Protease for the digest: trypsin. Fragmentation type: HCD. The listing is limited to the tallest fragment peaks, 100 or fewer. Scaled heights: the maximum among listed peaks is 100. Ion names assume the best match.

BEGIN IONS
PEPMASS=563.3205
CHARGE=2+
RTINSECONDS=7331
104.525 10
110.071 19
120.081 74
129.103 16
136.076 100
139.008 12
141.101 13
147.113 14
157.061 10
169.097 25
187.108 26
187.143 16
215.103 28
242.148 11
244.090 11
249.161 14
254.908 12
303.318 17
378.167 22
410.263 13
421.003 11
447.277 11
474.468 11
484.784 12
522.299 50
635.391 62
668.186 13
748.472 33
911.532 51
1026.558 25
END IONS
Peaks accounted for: y4 = 522.299, y5 = 635.391, y6 = 748.472, y7 = 911.532, y8 = 1026.558, b2 = 215.103, b3 = 378.167, a2 = 187.108, Imm-F = 120.081, Imm-Y = 136.076
Candidates, best first:
#1 VDYLLSFLR - 99%
Chemical formula: C54H84N12O14 | Calculated mass: 1124.6230 Da | Mass error: +3.1 ppm | Backbone bonds with an ion: 5 of 8 | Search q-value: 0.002 | Precursor neutral mass: 1124.626 Da